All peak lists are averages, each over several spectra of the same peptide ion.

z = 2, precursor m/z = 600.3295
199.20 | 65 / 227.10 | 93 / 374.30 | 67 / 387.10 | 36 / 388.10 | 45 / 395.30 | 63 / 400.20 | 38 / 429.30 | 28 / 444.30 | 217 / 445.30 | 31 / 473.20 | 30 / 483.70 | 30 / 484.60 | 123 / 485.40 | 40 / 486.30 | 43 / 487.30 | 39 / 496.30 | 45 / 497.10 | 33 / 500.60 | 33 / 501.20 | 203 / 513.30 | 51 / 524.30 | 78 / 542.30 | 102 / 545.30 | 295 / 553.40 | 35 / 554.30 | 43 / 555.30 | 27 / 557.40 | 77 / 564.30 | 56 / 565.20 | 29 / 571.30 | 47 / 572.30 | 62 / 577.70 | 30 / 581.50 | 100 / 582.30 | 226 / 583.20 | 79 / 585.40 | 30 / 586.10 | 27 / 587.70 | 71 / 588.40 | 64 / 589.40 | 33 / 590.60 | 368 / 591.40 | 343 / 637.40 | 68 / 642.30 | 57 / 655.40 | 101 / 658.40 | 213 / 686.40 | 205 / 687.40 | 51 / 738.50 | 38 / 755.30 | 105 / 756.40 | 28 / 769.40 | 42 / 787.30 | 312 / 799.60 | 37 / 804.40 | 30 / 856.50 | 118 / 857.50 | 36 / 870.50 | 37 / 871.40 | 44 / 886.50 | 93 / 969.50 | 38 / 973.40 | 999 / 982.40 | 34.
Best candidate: IISVELPDDAK
Confidence in the match: near certain
Alternatives: -
Elemental formula: C53H90N12O19
Theoretical neutral mass: 1198.6445 Da
Explained intensity: 41%
Protein match: Reelin (Reln, P58751)
Order not shown by the fragments: P7-D9, A10-K11
Fragment matches: 199.20 is a(2), 227.10 is b(2), 395.30 is b(4)-H2O, 524.30 is b(5)-H2O, 542.30 is b(5), 545.30 is y(5), 637.40 is b(6)-H2O, 655.40 is b(6), 658.40 is y(6), 769.40 is y(7)-H2O, 787.30 is y(7), 886.50 is y(8), 973.40 is y(9), 982.40 is b(9)

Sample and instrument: The biological material was derived from Rattus norvegicus. Precursor fragmentation: CID. The fragment scans are low resolution (about ±0.5 m/z).